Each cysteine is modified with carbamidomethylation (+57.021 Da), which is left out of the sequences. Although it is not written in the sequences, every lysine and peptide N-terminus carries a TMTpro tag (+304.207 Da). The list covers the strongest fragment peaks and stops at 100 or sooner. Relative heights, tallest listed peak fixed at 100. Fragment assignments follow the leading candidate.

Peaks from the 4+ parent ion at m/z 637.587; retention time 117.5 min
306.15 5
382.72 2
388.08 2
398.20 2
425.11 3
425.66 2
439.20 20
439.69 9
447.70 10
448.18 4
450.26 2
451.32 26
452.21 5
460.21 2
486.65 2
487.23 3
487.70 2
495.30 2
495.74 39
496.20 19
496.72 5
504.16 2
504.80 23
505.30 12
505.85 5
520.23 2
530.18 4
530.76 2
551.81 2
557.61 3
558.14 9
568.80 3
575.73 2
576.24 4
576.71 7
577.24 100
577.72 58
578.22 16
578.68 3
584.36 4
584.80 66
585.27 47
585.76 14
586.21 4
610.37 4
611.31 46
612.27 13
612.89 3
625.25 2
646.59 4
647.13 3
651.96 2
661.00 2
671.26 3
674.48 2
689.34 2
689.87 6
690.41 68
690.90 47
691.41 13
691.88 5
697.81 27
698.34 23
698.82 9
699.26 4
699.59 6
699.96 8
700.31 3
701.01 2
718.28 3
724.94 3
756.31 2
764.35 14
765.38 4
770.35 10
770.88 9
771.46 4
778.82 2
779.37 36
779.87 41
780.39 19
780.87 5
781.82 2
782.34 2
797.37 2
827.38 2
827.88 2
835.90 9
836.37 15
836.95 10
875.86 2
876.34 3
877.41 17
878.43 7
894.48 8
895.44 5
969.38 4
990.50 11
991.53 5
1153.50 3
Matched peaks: 447.70 = y4++, 451.32 = y1, 452.21 = y1 M+1, 504.80 = y5++, 577.24 = b7++, 584.80 = y6++, 611.31 = y2, 612.27 = y2 M+1, 690.41 = b9++, 697.81 = y8++, 764.35 = b4, 765.38 = b4 M+1, 770.35 = b10++, 779.87 = y9++, 797.37 = y3, 836.37 = y10++, 877.41 = b5, 878.43 = b5 M+1, 894.48 = y4, 895.44 = y4 M+1, 990.50 = b6, 1153.50 = b7
Sequence: SEENILYLLCNPWCK
Probability: 99%
Mods: only the fixed ones; Chemical formula: C102[13C]14H181N23[15N]4O32S2; Calculated mass: 2546.3158 Da; Measured neutral mass: 2546.319 Da

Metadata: Taxon: Macaca mulatta. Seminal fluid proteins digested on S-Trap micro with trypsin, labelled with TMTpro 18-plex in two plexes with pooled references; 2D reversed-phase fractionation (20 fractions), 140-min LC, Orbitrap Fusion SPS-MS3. Digestion of the proteins employed trypsin. Instrument of acquisition: Orbitrap Fusion. MS2 resolution: low (0.5 m/z tolerance).